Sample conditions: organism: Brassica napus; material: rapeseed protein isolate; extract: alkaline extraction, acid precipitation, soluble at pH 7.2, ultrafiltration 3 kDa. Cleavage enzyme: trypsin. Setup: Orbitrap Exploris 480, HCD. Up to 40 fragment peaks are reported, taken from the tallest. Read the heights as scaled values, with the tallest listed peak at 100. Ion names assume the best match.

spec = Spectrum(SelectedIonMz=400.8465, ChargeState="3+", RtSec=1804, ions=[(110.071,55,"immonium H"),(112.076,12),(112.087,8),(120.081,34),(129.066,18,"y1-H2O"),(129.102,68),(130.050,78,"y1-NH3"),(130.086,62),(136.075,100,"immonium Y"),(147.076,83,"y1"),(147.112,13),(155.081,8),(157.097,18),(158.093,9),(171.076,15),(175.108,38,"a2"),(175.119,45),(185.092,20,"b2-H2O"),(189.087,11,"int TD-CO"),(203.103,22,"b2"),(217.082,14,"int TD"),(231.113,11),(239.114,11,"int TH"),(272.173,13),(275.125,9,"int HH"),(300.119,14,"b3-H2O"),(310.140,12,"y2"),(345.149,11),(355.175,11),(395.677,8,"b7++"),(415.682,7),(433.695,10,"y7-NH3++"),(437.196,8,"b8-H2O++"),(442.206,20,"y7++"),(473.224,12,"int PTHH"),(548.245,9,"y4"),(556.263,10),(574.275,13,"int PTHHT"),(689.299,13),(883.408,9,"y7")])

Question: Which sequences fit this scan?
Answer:
* TTDPTHHTYQ (99%)

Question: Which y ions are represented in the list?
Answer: y1, y2, y4 and y7.

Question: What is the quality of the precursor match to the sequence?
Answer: The m/z should be 400.8475 in theory, so the error is -2.5 ppm.